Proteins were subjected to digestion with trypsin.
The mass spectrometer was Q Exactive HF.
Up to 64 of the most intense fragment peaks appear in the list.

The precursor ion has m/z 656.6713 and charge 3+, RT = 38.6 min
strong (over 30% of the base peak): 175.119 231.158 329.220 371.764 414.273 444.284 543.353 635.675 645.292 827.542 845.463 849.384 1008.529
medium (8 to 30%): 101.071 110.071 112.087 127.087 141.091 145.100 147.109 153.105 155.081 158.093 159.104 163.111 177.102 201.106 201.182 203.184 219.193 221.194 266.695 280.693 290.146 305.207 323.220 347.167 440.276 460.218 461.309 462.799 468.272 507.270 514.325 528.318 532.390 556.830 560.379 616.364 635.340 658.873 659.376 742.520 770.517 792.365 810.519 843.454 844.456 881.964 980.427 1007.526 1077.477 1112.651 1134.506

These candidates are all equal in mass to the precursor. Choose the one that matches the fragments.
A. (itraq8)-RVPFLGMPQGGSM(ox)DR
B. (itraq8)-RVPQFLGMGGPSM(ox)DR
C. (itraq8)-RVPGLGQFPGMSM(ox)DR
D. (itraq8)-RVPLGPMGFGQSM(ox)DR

Answer: D

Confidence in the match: 99%
Peak annotations:
175.119  y1
849.384  y8-64
543.353  b2-17
827.542  b5
231.158  b1^2+
414.273  b5^2+
645.292  y6-64
329.220  b3^2+
556.830  b8^2+
462.799  b6^2+
980.427  y9-64
742.520  a4
461.309  b1
528.318  b7^2+
158.093  y1-17
101.071  Imm-Q
792.365  y7-64
635.340  parent-64^3+
112.087  Imm-R-17
280.693  b2^2+
1112.651  b8
810.519  b5-17
290.146  y2
659.376  b10^2+ isotope
560.379  b2
658.873  b10^2+
532.390  a2
1077.477  y10-64
770.517  b4